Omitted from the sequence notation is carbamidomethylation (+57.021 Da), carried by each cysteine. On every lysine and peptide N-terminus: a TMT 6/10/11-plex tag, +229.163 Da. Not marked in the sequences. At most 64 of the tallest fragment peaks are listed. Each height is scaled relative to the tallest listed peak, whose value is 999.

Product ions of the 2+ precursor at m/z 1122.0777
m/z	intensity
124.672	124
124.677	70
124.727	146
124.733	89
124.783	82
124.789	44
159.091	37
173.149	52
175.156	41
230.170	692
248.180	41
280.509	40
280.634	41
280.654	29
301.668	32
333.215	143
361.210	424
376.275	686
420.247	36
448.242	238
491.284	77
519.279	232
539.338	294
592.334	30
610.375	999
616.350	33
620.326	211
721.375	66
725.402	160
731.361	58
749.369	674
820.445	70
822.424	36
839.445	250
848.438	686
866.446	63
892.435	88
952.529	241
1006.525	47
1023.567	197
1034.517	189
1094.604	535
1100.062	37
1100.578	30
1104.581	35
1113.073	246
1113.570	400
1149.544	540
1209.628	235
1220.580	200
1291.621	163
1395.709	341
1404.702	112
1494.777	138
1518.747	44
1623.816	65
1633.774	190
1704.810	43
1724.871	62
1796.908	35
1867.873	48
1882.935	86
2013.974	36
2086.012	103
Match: MSATEVWDAALNDAYK [confident]
Mods: only the fixed ones; Theoretical neutral mass: 2242.1346 Da; Error: +2.8 ppm; Explained intensity: 89%; Cleavages seen: 15 of 15; Specificity: one end was not made by the enzyme; Order not fixed by the main ion series: none
Ions assigned:
124.672	124	?
124.677	70	?
124.727	146	?
124.733	89	?
124.783	82	?
124.789	44	?
159.091	37	Imm-W
173.149	52	?
175.156	41	?
230.170	692	cleaved tag
248.180	41	?
280.509	40	?
280.634	41	?
280.654	29	?
301.668	32	?
333.215	143	a1
361.210	424	b1
376.275	686	y1
420.247	36	a2
448.242	238	b2
491.284	77	a3
519.279	232	b3
539.338	294	y2
592.334	30	a4
610.375	999	y3
616.350	33	?
620.326	211	b4
721.375	66	a5
725.402	160	y4
731.361	58	b5-H2O
749.369	674	b5
820.445	70	a6
822.424	36	y5-NH3
839.445	250	y5
848.438	686	b6
866.446	63	?
892.435	88	?
952.529	241	y6
1006.525	47	a7
1023.567	197	y7
1034.517	189	b7
1094.604	535	y8
1100.062	37	?
1100.578	30	?
1104.581	35	?
1113.073	246	precursor-H2O^2
1113.570	400	precursor-NH3^2
1149.544	540	b8
1209.628	235	y9
1220.580	200	b9
1291.621	163	b10
1395.709	341	y10
1404.702	112	b11
1494.777	138	y11
1518.747	44	b12
1623.816	65	y12
1633.774	190	b13
1704.810	43	b14
1724.871	62	y13
1796.908	35	?
1867.873	48	b15
1882.935	86	y15
2013.974	36	?
2086.012	103	?

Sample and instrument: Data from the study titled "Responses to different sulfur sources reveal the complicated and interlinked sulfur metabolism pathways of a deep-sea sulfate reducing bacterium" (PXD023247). Species of origin: Oceanidesulfovibrio marinus. Recorded for this sample: run type: fraction series; strain: CS1; material: cells. Proteolytic enzyme: trypsin. Fragmentation: HCD; instrument: Q Exactive Plus.